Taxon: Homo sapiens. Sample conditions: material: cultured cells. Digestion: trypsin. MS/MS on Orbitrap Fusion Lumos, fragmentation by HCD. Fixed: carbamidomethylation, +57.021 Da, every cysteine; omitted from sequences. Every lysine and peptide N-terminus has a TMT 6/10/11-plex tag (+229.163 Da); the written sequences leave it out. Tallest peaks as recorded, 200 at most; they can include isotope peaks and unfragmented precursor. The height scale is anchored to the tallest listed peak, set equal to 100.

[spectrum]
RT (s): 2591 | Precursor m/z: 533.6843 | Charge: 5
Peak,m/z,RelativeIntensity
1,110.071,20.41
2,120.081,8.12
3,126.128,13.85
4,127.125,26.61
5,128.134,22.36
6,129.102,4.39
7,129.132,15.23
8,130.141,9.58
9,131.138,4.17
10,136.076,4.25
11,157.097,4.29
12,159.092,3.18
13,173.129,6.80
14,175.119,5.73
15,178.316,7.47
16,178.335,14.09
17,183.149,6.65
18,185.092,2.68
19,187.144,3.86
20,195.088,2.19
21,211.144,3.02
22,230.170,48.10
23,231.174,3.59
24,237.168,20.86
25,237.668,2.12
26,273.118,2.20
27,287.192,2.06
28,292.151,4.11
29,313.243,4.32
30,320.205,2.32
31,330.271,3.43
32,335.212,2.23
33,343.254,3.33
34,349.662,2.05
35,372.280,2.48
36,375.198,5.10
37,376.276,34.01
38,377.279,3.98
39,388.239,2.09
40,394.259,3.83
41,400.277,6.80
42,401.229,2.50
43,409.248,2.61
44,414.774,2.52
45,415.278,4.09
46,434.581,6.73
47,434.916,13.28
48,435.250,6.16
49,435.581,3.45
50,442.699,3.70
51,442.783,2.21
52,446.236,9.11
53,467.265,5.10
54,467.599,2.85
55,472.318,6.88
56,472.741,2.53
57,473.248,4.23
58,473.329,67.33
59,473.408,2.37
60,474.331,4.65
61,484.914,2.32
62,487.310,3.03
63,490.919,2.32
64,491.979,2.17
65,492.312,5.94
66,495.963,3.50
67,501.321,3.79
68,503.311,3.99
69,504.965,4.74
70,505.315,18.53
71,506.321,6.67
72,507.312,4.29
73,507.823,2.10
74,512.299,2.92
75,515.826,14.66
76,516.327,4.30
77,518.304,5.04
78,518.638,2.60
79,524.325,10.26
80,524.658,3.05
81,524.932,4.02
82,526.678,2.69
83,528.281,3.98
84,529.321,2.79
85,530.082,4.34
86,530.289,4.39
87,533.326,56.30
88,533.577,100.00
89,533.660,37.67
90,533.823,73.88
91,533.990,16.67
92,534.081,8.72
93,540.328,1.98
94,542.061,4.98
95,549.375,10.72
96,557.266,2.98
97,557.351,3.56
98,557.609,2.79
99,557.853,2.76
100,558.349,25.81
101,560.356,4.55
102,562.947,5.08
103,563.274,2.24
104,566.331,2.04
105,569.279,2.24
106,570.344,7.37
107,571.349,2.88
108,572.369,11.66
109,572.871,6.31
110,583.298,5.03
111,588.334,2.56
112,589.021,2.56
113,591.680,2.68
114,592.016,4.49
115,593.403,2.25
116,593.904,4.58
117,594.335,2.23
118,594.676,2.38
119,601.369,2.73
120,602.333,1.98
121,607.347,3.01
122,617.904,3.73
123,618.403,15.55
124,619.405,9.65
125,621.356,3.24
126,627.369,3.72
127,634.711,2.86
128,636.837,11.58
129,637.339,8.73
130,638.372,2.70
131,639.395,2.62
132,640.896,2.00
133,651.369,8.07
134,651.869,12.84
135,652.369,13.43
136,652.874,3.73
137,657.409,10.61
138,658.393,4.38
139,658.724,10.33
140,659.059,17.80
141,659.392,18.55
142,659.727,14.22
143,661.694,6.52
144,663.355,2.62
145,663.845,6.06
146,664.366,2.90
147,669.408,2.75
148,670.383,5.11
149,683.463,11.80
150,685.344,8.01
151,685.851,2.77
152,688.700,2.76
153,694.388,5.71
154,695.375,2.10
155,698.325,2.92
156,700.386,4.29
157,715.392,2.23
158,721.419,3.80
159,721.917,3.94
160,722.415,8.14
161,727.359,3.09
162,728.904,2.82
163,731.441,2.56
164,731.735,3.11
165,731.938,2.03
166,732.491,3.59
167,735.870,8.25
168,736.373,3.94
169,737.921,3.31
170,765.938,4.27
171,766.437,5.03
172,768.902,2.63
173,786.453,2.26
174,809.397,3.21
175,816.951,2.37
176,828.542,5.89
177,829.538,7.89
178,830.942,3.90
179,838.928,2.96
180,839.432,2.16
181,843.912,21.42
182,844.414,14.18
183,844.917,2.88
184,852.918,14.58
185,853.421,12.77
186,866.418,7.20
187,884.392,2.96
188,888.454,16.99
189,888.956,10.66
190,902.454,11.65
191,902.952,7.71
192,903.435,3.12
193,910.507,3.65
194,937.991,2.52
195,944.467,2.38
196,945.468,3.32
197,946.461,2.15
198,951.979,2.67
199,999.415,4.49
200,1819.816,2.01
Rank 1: KGWLSLHTGNLDGEDHAAER [strong, 90%]
Modifications: only the fixed ones; Formula: C110[13C]8H184N32[15N]2O36; Cleavages seen: 11 of 19; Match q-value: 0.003; From protein: Small ribosomal subunit protein uS3m (MRPS24, Q96EL2); Residues: 66-85; Taxon: Homo sapiens; Order not shown by the fragments: K1-S5, T8-N10, G13-E14, A18-E19
Marked peaks:
mz,ion
175.12,y1
375.20,y3
446.24,y4
583.30,y5
292.15,y5++
698.33,y6
349.66,y6++
884.39,y8
442.70,y8++
999.42,y9
515.83,b5++
572.37,b6++
640.90,b7++
518.30,b10+++
594.34,b12+++
507.31,b5-NH3++
910.51,b13-H2O++
530.08,precursor-H2O^5
110.07,imm H
159.09,imm W
230.17,whole tag
126.13,tag reporter
127.13,tag reporter
128.13,tag reporter
129.13,tag reporter
130.14,tag reporter
131.14,tag reporter
231.17,whole tag isotope
516.33,b5++ isotope
518.64,b10+++ isotope
572.87,b6++ isotope